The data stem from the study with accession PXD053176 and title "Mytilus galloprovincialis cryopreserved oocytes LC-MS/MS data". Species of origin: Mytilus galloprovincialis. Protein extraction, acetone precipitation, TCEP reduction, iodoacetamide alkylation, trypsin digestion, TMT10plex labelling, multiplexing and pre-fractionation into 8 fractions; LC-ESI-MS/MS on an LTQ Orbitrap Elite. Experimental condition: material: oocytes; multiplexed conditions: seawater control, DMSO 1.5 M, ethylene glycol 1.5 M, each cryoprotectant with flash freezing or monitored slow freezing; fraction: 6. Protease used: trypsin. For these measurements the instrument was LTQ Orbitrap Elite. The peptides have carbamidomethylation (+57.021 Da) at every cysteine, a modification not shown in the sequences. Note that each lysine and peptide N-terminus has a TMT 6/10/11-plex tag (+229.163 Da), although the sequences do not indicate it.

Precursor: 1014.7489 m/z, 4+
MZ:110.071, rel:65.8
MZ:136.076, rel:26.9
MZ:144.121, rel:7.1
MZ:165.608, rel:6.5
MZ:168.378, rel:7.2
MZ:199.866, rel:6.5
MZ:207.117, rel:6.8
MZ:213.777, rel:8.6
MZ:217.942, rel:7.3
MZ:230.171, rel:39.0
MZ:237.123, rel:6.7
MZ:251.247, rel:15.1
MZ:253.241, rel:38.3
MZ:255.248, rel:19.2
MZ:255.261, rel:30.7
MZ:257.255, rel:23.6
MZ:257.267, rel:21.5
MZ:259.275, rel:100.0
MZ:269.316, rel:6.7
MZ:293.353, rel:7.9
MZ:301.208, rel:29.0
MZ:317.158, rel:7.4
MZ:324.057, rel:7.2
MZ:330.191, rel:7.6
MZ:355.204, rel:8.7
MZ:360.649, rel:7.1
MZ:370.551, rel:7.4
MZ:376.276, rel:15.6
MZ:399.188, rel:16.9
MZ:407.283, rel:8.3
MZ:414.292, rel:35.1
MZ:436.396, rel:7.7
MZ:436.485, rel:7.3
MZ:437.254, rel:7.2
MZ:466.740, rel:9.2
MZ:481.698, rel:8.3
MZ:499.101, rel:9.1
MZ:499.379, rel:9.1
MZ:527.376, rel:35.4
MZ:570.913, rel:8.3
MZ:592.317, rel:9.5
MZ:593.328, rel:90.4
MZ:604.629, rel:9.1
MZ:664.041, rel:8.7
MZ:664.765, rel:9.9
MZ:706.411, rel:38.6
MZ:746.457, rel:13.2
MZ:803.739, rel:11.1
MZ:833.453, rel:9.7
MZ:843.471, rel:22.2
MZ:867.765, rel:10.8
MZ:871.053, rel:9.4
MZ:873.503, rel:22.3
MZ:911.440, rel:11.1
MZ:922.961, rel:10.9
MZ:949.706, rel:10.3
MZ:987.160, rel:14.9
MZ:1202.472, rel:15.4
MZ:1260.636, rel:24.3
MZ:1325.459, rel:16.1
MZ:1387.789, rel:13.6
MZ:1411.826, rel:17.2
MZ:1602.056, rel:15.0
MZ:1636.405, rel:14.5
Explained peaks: 110.07 [imm H] | 136.08 [imm Y] | 230.17 [cleaved tag] | 301.21 [b1] | 376.28 [y1] | 399.19 [int. PTEA] | 414.29 [b2] | 499.38 [a3] | 527.38 [b3] | 593.33 [y3] | 706.41 [y4] | 843.47 [y5] | 873.50 [b7] | 922.96 [y15-NH3++] | 1260.64 [b11]
Call: AIIMSGAANSDYGYHSPTEALSTANEFANHLGCK (confidence 0.90)
Elemental formula: C170[13C]8H273N45[15N]2O57S2; Explained intensity: 43%; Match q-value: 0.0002; Protein match: Carboxylic ester hydrolase (MGAL_10B030535, A0A8B6D2D7); Residues: 229-262; Protein's organism: Mytilus galloprovincialis; Precursor neutral mass: 4054.966 Da; Order not shown by the fragments: M4-A7, A8-D11, Y12-N29, G32-C33